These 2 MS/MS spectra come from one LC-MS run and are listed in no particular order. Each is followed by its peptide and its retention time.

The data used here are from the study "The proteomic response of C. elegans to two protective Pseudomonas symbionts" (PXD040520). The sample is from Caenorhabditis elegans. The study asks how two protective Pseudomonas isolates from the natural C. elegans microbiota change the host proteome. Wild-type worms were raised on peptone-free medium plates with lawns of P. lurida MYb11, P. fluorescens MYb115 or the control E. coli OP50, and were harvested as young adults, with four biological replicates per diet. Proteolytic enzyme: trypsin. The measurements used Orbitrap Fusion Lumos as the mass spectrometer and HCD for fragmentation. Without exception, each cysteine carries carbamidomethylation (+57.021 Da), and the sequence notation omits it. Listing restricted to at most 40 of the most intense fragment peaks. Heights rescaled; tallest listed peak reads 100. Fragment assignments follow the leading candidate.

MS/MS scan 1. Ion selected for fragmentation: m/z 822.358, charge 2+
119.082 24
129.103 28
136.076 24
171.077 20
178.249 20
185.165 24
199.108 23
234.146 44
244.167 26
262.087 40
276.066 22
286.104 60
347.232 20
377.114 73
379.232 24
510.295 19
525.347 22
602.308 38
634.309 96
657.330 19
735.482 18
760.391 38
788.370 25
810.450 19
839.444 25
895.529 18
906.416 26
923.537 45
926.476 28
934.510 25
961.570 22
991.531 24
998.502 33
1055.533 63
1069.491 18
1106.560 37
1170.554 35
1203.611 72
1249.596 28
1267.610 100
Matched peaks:
y(2) +SK: 234.146
y(3) +I: 347.232
y(4) +Y: 510.295
y(5) +M(+15.99): 657.330
y(6) +M: 788.370
y(8) +PL: 998.502
y(9) +G: 1055.533
y(10) +N(+0.98): 1170.554
y(11) +P: 1267.610
y(11)^2+: 634.309
b(2) +TC: 262.087
b(3) +D: 377.114
y(1)-H2O: 129.103
y(8)-CH4SO: 934.510
y(9)-CH4SO: 991.531
y(10)-CH4SO: 1106.560
y(11)-CH4SO: 1203.611
y(11)-H2O: 1249.596
y(11)-CH4SO^2+: 602.308
int(CD): 276.066
Imm-Y: 136.076
Best match: TCDPN(+0.98)GPLMM(+15.99)YISK
Certainty: 0.95
RT (min): 111.4

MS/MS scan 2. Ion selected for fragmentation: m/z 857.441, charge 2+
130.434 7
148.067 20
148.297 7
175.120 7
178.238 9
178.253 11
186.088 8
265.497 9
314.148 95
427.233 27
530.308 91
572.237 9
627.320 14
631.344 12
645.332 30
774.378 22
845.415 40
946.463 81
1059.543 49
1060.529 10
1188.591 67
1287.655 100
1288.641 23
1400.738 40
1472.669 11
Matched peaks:
y(1) +R: 175.120
y(5): 530.308
y(6) +N(+0.98): 645.332
y(7) +E: 774.378
y(8) +A: 845.415
y(9) +T: 946.463
y(10) +I: 1059.543
y(11) +E: 1188.591
y(12) +V: 1287.655
y(13) +I: 1400.738
b(2) +NA: 186.088
b(3) +Q: 314.148
b(4) +I: 427.233
Best match: NAQIVEITAEN(+0.98)GAQVR
Certainty: 0.99
RT (min): 90.0